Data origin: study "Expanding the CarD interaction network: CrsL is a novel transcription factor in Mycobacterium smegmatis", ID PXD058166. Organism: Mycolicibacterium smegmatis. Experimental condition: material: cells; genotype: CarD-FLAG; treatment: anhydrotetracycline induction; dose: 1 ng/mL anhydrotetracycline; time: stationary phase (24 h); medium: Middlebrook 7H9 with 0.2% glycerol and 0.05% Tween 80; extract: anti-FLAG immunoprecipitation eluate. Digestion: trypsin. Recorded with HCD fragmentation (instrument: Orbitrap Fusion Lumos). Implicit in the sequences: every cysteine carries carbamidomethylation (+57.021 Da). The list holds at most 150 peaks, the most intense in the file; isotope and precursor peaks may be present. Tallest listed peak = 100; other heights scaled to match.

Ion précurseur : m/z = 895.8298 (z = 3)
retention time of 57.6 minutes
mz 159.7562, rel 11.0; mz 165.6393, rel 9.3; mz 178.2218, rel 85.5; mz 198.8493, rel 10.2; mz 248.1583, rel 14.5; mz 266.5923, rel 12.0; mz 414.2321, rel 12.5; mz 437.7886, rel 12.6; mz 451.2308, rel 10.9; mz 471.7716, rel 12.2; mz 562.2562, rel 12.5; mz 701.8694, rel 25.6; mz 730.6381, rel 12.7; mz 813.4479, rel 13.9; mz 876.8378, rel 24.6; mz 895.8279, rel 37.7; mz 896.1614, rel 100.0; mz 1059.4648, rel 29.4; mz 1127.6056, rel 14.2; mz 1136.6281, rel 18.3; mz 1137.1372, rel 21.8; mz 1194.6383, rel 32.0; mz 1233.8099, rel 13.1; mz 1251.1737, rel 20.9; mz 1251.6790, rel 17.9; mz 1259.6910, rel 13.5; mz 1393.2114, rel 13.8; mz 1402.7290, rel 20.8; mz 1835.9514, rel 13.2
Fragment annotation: y14 = 1402.7290, y14++ = 701.8694, y22++ = 1136.6281, b4 = 414.2321, b16++ = 813.4479, parent+++ = 895.8279, parent+++ M+1 = 896.1614, y22++ M+1 = 1137.1372
Top candidate: GKLDGYALRVPIPTGSVTDLTAELAK
Estimated confidence: 0.60
Observed mass: 2684.468 Da